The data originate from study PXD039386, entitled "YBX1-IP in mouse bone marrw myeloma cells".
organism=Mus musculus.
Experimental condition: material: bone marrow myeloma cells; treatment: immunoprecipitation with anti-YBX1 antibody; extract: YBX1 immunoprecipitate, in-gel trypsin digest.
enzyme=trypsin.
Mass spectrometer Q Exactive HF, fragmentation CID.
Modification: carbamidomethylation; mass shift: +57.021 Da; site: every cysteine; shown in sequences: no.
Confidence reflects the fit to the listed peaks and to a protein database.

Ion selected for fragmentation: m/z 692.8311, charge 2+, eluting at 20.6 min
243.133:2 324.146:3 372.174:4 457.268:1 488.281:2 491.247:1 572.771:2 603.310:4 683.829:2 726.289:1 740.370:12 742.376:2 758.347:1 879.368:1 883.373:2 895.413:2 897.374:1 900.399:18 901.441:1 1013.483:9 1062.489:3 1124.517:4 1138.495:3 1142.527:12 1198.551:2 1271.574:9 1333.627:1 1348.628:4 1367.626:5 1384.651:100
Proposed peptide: LEEICHDLEAR
Assignment confidence: 99%
Runners-up: nothing close
Mods: only the fixed ones; Molecular formula: C57H93N17O21S; Calculated mass: 1383.6453 Da; Precursor mass error: +1.7 ppm; Intensity explained: 85%; Bonds covered: 7 of 10; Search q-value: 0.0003; Protein: Myosin-9 (Myh9, Q8VDD5); Protein positions: 913-923; Neutral mass: 1383.648 Da
Annotated peaks: 243.133 b_2; 372.174 b_3; 488.281 y_4; 603.310 y_5; 683.829 prec-H2O 2+; 740.370 y_6; 879.368 b_7-H2O; 883.373 y_7-NH3; 897.374 b_7; 900.399 y_7; 1013.483 y_8; 1124.517 y_9-H2O; 1142.527 y_9; 1271.574 y_10; 1384.651 prec